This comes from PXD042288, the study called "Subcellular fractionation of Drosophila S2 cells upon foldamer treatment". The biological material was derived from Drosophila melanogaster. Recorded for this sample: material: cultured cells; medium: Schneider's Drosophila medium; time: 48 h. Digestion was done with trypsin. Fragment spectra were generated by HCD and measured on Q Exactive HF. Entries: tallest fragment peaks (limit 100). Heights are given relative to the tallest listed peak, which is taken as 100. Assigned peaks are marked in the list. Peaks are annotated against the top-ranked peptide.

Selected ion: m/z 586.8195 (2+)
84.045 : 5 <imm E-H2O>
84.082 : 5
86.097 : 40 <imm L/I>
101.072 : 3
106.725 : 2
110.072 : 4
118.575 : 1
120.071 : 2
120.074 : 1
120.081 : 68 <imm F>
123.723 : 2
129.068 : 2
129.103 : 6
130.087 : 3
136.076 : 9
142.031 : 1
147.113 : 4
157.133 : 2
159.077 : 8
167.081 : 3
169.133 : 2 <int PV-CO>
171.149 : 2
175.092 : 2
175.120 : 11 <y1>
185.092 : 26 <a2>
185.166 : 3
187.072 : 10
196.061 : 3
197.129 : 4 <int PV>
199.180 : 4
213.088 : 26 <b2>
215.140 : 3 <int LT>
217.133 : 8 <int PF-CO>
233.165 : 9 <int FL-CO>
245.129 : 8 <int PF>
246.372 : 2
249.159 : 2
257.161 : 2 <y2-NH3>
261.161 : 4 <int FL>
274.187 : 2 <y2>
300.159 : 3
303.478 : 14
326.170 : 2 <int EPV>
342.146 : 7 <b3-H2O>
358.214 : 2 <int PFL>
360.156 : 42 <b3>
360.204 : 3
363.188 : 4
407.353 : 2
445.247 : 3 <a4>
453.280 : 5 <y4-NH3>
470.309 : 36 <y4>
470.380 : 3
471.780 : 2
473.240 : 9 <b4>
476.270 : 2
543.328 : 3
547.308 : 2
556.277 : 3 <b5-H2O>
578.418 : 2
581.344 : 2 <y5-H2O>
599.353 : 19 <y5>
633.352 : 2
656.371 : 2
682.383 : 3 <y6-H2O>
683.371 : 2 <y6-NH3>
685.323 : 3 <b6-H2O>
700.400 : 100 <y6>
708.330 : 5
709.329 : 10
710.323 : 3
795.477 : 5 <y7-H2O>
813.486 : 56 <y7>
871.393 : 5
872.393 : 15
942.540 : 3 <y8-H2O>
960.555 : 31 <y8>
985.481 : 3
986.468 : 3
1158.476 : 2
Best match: DPFLTEPVVR [almost certain]
Molecular formula: C54H85N13O16 | Precursor error: +0.6 ppm | Matched intensity: 76% | Bond coverage: 7 of 9 | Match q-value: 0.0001 | Source protein: Widerborst, isoform H (wdb, A0A6F7R657) | Protein positions: 475-484 | Taxon: Drosophila melanogaster | Residues the ladder does not order: D1-P2, P7-V8